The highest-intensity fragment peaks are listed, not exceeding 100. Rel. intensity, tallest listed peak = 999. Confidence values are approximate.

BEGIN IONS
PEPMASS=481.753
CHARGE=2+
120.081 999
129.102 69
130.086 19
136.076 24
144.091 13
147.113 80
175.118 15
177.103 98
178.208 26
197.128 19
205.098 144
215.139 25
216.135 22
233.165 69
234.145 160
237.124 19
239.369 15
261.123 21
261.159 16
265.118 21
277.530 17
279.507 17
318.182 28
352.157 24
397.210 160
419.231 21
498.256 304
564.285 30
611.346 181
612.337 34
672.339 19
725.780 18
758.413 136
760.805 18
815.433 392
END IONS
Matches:
1. FGFITYSK, high, 99%
Mods: none
Matched intensity: 92%
Bonds covered: 7 of 7
Cleavage: one end was not made by the enzyme
Residues whose order the peaks leave open: none
Annotation:
  120.081 imm. F
  129.102 y1-H2O
  130.086 y1-NH3
  136.076 imm. Y
  147.113 y1
  177.103 a2
  197.128 internal-IT-H2O
  205.098 b2
  215.139 internal-IT
  216.135 y2-H2O
  233.165 internal-FI-CO
  234.145 y2
  237.124 internal-TY-CO
  261.159 internal-FI
  265.118 internal-TY
  318.182 internal-GFI
  397.210 y3
  419.231 internal-GFIT
  498.256 y4
  611.346 y5
  758.413 y6
  815.433 y7

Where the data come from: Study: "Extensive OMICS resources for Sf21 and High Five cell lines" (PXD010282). Species listed for the study: Spodoptera frugiperda and Trichoplusia ni. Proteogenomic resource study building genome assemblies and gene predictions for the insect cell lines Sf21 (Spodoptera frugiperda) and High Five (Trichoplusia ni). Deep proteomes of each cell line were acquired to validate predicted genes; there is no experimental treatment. Recorded for this sample: strain: High Five; material: cells; extract: tryptic peptides, high pH reversed-phase prefractionated; method: MaxQuant Andromeda peak list, HCD FTMS. Cleavage enzyme: trypsin. Note that fragments of known charge are reported as if singly charged.